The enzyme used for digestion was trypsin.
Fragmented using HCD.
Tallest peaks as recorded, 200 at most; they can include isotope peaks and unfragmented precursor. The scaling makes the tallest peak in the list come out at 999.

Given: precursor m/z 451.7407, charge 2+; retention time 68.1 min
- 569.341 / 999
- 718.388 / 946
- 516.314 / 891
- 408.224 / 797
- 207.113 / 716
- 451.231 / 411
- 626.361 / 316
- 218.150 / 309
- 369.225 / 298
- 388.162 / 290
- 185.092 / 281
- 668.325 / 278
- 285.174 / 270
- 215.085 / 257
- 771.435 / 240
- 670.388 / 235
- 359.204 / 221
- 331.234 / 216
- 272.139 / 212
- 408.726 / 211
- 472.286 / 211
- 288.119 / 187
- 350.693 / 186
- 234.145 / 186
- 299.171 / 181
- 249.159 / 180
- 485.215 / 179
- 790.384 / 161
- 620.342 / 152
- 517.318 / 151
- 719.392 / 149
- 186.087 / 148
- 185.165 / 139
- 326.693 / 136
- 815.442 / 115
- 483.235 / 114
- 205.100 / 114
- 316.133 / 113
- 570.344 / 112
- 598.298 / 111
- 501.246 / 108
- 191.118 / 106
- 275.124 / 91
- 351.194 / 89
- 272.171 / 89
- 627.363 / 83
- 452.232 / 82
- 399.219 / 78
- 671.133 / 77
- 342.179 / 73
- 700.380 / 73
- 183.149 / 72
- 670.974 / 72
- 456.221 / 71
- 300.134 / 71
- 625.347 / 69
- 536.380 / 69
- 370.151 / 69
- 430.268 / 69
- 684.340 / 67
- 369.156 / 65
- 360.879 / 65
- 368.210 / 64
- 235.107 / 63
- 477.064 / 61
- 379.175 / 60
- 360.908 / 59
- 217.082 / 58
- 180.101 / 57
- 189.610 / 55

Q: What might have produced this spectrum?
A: MTTPLSPR
Est. probability: 99%
Lower-ranked matches: none close

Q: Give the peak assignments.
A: 569.341 [y5] | 285.174 [y5²⁺] | 215.085 [b2-H2O] | 771.435 [y7] | 670.388 [y6] | 359.204 [y3] | 472.286 [y4] | 326.693 [y6-H2O²⁺] | 205.100 [a2] | 316.133 [b3-H2O] | 570.344 [y5 M+1] | 272.171 [y2] | 342.179 [y3-NH3]

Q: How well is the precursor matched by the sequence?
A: The m/z should be 451.7418 in theory, so the error is -2.5 ppm.

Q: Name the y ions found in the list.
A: y2, y3, y4, y5, y6 and y7.

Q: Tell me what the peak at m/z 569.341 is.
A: m/z 569.341 is due to y5, that is, the last 5 residues (PLSPR), charge 1+.

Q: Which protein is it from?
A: Probable phosphoketolase (CT1524, Q8KCA0), residues 4 to 11.